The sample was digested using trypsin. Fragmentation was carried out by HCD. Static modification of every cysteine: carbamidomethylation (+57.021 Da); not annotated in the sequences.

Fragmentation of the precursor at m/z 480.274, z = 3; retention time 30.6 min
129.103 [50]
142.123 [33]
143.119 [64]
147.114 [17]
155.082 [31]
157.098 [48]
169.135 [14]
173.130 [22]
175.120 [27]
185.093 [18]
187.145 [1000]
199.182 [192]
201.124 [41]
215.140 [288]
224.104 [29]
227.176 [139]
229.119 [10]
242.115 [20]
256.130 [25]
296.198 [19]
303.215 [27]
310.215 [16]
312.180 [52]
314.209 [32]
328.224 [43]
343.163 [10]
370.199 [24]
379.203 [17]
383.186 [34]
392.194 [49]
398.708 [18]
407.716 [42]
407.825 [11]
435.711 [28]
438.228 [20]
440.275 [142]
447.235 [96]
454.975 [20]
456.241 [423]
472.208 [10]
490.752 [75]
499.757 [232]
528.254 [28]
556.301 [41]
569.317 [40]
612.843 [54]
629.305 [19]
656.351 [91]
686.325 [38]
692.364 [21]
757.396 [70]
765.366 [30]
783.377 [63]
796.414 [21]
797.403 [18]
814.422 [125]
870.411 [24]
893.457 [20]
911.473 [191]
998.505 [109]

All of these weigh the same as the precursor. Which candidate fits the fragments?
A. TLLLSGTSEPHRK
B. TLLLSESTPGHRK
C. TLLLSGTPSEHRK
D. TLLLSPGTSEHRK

Choose D, TLLLSPGTSEHRK. Count of matched b and y ions: 11 for A, 11 for B, 13 for C and 17 for D.

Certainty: very strong
Fragment assignments:
a2 187.15
y8²⁺ 456.24
b2 215.14
y9²⁺ 499.76
internal LL-CO 199.18
y8 911.47
y3 440.28
internal LL 227.18
y7 814.42
y9 998.51
y8-H2O²⁺ 447.24
y5 656.35
y9-H2O²⁺ 490.75
y6 757.40
y11²⁺ 612.84
y1-H2O 129.10
internal SP-CO 157.10
b3 328.22
y7²⁺ 407.72
y10²⁺ 556.30
internal LS 201.12
y4 569.32
internal LLS 314.21
internal PG 155.08
internal SPG-H2O 224.10
y2 303.22
internal PGT 256.13
y6-H2O²⁺ 370.20
internal LS-CO 173.13
y7-H2O 796.41
internal SPG 242.12
y8-H2O 893.46
internal LLS-H2O 296.20
y7-H2O²⁺ 398.71
internal SP 185.09
y1 147.11
y6²⁺ 379.20
b3-H2O 310.22
internal PGTSE 472.21
internal SPGT 343.16